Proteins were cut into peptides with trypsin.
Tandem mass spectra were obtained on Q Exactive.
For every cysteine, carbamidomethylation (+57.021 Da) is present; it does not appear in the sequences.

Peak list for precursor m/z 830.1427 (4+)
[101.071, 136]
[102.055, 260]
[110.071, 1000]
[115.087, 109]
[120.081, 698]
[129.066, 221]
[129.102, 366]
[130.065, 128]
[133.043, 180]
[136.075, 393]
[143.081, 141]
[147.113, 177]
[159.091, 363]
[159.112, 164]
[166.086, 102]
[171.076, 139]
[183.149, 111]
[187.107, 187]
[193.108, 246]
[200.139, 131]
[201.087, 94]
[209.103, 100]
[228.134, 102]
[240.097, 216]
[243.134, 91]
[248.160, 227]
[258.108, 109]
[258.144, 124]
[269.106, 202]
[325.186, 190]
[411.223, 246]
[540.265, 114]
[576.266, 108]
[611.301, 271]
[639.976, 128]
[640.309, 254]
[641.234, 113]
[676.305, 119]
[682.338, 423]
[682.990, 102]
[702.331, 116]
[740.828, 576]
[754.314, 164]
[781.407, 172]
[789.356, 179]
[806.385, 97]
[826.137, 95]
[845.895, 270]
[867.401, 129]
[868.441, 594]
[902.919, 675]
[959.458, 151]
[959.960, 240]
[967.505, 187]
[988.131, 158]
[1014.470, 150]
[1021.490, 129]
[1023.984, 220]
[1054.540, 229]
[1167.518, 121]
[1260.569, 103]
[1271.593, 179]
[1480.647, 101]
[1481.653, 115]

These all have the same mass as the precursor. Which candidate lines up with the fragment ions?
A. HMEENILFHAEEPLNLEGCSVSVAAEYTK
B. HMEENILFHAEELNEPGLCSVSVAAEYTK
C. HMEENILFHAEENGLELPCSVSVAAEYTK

It is A, HMEENILFHAEEPLNLEGCSVSVAAEYTK. Ion matches (b and y): 27 for A, 19 for B and 19 for C.

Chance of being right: 99%
Annotation:
- Imm-H, 110.071
- Imm-F, 120.081
- b15^2, 902.919
- y8, 868.441
- b12^2, 740.828
- y6, 682.338
- Imm-Y, 136.075
- y1-H2O, 129.102
- y5, 611.301
- b14^2, 845.895
- Imm-E, 102.055
- b16^3 isotope, 640.309
- y3, 411.223
- b16^2 isotope, 959.960
- y10, 1054.540
- y2, 248.160
- b17^2, 1023.984
- b2, 269.106
- internal PLN, 325.186
- y9, 967.505
- internal SV, 187.107
- Imm-C(cam), 133.043
- y12, 1271.593
- b13^2, 789.356
- y1, 147.113
- y7, 781.407
- b6, 754.314
- internal SV-CO, 159.112
- b16^2, 959.458
- b8, 1014.470
- internal AA, 143.081
- internal NI-CO, 200.139
- b7, 867.401
- b16^3, 639.976
- internal SVA, 258.144
- b20-NH3^2, 1167.518
- b11^2, 676.305
- b12 isotope, 1481.653
- y4, 540.265
- b5, 641.234
- internal AA-CO, 115.087
- b9^2, 576.266
- b22-NH3^2, 1260.569
- b17^3, 682.990
- internal NI, 228.134
- b12, 1480.647
- internal HA, 209.103
- internal AE, 201.087
- internal LE, 243.134